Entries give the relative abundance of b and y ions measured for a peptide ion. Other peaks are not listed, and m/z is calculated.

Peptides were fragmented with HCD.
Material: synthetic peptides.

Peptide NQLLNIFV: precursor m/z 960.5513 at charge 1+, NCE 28
243.109	74	b2
265.155	6	y2
356.193	100	b3
378.239	2	y3
469.277	38	b4
492.282	2	y4
583.320	40	b5
696.404	71	b6
843.472	11	b7

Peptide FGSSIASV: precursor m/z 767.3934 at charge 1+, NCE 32
205.097	82	b2
205.118	68	y2
292.129	100	b3
379.161	73	b4
492.245	27	b5
563.282	23	b6

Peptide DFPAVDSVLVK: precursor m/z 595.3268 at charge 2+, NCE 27
147.113	1	y1
263.103	4	b2
360.155	1	b3
464.279	100	y9 2+
545.366	1	y5
660.393	4	y6
759.461	6	y7
830.498	5	y8
927.551	11	y9